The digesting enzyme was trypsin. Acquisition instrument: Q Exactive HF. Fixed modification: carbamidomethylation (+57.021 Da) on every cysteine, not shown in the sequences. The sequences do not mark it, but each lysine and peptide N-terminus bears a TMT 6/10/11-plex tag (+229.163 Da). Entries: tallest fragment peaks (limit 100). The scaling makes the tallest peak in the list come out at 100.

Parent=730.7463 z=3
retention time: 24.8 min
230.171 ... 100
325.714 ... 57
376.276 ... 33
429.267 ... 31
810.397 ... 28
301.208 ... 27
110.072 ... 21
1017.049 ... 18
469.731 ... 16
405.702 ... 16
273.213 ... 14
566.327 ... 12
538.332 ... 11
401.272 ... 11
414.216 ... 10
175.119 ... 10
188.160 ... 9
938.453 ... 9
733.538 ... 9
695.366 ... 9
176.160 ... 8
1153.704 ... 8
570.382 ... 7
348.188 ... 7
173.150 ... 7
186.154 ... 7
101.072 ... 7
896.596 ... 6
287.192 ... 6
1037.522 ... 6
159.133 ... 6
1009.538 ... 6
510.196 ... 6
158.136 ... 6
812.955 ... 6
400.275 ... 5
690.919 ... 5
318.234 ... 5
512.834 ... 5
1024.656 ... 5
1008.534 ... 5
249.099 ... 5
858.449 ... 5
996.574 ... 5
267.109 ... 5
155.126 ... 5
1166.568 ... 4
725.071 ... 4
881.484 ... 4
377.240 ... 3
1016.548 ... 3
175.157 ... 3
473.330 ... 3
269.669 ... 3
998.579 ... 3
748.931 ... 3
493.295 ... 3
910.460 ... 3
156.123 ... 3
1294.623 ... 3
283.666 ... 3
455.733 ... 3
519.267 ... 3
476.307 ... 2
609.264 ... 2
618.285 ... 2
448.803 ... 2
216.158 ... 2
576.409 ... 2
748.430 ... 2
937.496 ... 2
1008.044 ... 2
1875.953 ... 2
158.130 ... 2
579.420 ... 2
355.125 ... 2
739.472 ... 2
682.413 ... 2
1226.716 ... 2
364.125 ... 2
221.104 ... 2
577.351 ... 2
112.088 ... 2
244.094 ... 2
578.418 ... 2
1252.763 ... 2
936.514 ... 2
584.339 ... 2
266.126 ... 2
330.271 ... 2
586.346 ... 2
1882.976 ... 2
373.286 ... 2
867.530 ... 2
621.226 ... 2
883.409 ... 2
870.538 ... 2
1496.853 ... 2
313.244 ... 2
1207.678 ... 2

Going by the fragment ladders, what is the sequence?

The precursor sits at m/z 730.7463 with charge 3+, so the neutral mass is 2189.217 Da.

We read the y series from the C-terminus, starting from water plus a proton (19.018):
y1 376.276: +357.258 = K(+229.16)
y2 733.538: +357.262 = K(+229.16)
y3 896.596: +163.058 = Y
y4 1024.656: +128.060 = Q
y5 1153.704: +129.048 = E
y6 1252.763: +99.059 = V
MH+ exceeds the last y ion by 937.46, corresponding to a gap, not read here

From a start of one proton (1.007), the b ions read from the N-terminal end:
b1 301.208: +300.201 = A with the terminal +229.16
b2 429.267: +128.059 = Q
b3 566.327: +137.060 = H
b4 695.366: +129.039 = E
b5 810.397: +115.031 = D
b6 938.453: +128.056 = Q
b7 1037.522: +99.069 = V
b8 1166.568: +129.046 = E
b9 1294.623: +128.055 = Q
From the final b ion to the whole peptide (MH+ minus water): 877.59 = a gap, not read here

The matched peptide reads AQHEDQVEQYKK and has a calculated mass of 2189.205 Da.

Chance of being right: 0.99
Explained peaks: 376.276 y1+, 733.538 y2+, 896.596 y3+, 448.803 y3++, 1024.656 y4+, 512.834 y4++, 1153.704 y5+, 577.351 y5++, 1252.763 y6+, 690.919 y7++, 748.430 y8++, 812.955 y9++, 881.484 y10++, 301.208 b1+, 429.267 b2+, 566.327 b3+, 283.666 b3++, 695.366 b4+, 348.188 b4++, 810.397 b5+, 405.702 b5++, 938.453 b6+, 469.731 b6++, 1037.522 b7+, 519.267 b7++, 1166.568 b8+, 1294.623 b9+, 936.514 y11-H2O++, 273.213 a1+, 401.272 a2+, 538.332 a3+, 910.460 a6+, 725.071 p-NH3+++, 244.094 internal DQ, 249.099 internal HE-H2O, 266.126 internal QH, 267.109 internal HE, 510.196 internal QHED, 101.072 Q immonium, 110.072 H immonium, 230.171 tag ion, 748.931 y8++ M+1